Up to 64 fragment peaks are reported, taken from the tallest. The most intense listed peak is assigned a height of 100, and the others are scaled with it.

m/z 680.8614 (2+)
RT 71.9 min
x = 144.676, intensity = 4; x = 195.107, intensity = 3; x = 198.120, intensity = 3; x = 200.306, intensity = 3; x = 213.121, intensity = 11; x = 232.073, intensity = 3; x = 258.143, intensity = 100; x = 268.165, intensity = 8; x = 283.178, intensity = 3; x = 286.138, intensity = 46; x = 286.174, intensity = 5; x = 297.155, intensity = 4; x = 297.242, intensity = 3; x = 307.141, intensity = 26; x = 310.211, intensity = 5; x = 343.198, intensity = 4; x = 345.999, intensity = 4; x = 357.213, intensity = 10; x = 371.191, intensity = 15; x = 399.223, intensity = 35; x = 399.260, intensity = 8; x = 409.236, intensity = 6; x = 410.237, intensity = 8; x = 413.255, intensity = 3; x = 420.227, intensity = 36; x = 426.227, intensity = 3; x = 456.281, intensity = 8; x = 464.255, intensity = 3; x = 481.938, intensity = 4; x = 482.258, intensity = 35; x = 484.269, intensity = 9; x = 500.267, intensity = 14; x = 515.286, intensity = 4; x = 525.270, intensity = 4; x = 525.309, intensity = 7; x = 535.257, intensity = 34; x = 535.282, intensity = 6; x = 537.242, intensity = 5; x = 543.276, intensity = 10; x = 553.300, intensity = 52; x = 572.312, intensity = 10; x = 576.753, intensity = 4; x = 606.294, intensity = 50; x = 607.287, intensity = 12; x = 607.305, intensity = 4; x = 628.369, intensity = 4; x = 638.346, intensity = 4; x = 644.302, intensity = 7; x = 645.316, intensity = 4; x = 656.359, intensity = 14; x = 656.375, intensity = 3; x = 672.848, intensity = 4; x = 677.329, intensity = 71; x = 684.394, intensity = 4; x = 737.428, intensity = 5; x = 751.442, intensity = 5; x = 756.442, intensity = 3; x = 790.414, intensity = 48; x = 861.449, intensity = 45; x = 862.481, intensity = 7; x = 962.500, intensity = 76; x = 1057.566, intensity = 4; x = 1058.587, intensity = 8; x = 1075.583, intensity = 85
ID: (+57.02)-DILTAIAADLC(+57.02)K
P(correct): 0.70
Peak assignments: 258.143 = a2, 268.165 = int LTA-H2O, 286.138 = b2, 286.174 = int LTA, 307.141 = y2, 357.213 = int TAIA, 371.191 = int IAAD, 399.223 = b3, 399.260 = int ILTA, 420.227 = y3, 482.258 = b4-H2O, 500.267 = b4, 535.257 = y4, 553.300 = b5-H2O, 606.294 = y5, 677.329 = y6, 684.394 = b6, 737.428 = b7-H2O, 790.414 = y7, 861.449 = y8, 962.500 = y9, 1057.566 = y10-H2O, 1075.583 = y10

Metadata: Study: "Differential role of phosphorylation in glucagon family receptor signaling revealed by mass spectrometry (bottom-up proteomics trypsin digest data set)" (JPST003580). Material from Homo sapiens was analysed. Conditions of this sample: strain: FreeStyle 293-F; material: cells; treatment: biotinylated GCGR agonist; dose: 1 µM; time: 10 min. Digestion was done with trypsin.